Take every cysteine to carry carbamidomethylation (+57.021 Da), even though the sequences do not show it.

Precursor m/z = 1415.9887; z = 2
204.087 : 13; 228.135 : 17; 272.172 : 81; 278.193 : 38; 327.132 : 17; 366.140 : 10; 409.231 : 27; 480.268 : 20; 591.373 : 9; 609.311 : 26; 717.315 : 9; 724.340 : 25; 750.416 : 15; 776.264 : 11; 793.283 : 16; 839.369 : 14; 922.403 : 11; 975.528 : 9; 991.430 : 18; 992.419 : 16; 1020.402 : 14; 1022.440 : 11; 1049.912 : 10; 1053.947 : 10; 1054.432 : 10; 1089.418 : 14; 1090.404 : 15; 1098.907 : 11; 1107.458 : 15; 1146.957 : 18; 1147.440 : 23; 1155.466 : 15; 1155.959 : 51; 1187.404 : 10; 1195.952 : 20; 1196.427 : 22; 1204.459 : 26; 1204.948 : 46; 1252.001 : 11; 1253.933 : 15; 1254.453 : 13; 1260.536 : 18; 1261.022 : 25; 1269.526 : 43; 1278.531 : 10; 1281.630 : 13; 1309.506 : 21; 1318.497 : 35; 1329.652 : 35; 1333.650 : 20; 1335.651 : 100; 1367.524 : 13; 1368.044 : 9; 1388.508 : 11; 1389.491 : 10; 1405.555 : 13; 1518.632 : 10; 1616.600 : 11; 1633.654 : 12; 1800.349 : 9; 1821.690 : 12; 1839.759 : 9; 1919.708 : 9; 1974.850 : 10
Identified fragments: {"y2+": 272.172, "y3+": 409.231, "y4+": 480.268, "y5+": 609.311, "y6+": 724.340, "y7+": 839.369, "b2+": 228.135, "b6+": 717.315, "b9+": 1020.402, "y8-H3PO4+": 922.403, "a9+": 992.419, "NPD internal": 327.132}
Putative peptide: INPDNYGMDLNS(ph)DDS(ph)T(ph)DDEAHPR, fairly confident, 90%
Molecular formula: C104H158N31O54P3S
Precursor mass error: +4.4 ppm
Intensity explained: 22%
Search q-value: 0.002
Source protein: Inner centromere protein (INCENP, Q9NQS7)
Position in protein: 817-839
Species: Homo sapiens
Measured neutral mass: 2829.963 Da
Stretches of unproven order: I1-N2, P3-Y6, G7-D9, L10-T16, P22-R23

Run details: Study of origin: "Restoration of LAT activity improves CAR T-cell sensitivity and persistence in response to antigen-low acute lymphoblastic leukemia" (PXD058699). Species sampled: Homo sapiens. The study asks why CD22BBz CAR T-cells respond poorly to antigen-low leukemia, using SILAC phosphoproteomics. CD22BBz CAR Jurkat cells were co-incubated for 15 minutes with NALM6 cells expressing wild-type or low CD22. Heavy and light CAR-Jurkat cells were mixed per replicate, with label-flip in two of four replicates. The sample: strain: Jurkat (CD22BBz CAR clone) co-incubated with NALM6; material: cells; time: 15 min co-incubation; extract: phosphopeptides (TiO2 and Fe-NTA enrichment); fraction: high pH fraction 6. Digestion was done with trypsin. These are HCD spectra acquired on Q Exactive HF-X.